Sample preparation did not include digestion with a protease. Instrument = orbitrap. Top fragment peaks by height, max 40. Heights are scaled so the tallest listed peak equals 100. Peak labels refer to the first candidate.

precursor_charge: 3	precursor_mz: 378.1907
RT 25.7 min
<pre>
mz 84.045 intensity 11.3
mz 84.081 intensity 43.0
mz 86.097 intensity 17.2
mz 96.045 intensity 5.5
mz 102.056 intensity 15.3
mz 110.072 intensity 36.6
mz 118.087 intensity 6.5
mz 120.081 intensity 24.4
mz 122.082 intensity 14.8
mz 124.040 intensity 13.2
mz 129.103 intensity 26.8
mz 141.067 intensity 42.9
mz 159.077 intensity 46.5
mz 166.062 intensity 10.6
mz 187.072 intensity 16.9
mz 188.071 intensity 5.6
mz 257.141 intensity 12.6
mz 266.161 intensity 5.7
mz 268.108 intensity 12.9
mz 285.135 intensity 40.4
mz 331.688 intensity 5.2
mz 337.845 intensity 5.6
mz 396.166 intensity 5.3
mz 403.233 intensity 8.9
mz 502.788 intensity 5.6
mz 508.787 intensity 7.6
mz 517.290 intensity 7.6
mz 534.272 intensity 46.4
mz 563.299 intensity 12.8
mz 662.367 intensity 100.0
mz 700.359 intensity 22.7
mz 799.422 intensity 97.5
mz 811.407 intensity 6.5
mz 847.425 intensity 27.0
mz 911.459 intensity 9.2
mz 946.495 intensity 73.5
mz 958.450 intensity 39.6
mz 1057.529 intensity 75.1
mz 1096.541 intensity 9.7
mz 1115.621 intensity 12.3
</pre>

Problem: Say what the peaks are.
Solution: 662.367 [y(5)], 799.422 [y(6)], 1057.529 [y(8)-18], 946.495 [y(7)], 159.077 [a(2)], 534.272 [y(4)], 84.081 [K-17 immonium], 285.135 [internal-FH], 110.072 [H immonium], 120.081 [F immonium], 187.072 [b(2)], 102.056 [E immonium], 257.141 [internal-FH-28], 84.045 [E-18 immonium], 403.233 [y(3)], 118.087 [y(1)], 266.161 [internal-HK], 331.688 [y(5)^2+]

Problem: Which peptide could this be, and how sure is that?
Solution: GEFHKMREV
Match probability: 99%